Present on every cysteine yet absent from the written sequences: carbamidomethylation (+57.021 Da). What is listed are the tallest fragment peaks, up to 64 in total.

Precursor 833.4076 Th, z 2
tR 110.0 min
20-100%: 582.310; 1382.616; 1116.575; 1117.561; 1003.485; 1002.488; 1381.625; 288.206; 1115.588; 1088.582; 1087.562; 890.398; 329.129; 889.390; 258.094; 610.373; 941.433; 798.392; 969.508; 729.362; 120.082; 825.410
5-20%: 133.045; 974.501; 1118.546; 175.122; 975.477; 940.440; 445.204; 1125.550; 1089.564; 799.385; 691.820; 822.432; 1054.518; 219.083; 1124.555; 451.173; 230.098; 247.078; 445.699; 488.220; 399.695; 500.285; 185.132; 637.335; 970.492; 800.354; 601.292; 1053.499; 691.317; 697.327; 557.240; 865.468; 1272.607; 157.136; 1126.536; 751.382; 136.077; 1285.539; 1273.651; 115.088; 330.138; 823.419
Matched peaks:
175.12,y1 +R
288.21,y2 +L
500.29,y4 +PD
751.38,y6 +NH
822.43,y7 +A
969.51,y8 +F
1116.58,y9 +F
247.08,b2 +DM
451.17,b4 +FG
219.08,a2
120.08,F immonium
Peptide call: DMFGVFFANHPDLR (99%)
Mods: none
Elemental formula: C77H108N20O20S
Monoisotopic mass: 1664.7769 Da
Precursor mass error: +14.2 ppm
Intensity explained: 19%
Bond coverage: 9 of 13
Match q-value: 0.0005
Source protein: NADH dehydrogenase [ubiquinone] iron-sulfur protein 3, mitochondrial (NDUFS3, O75489)
Protein's organism: Homo sapiens
Precursor neutral mass: 1664.801 Da
Termini: one end was not made by the enzyme

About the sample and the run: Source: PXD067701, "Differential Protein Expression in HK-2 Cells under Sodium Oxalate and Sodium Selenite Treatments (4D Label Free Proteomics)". Material from Homo sapiens was analysed. The sample: strain: HK-2; material: cells. The sample was digested using trypsin. Mass spectrometer Q Exactive, fragmentation HCD.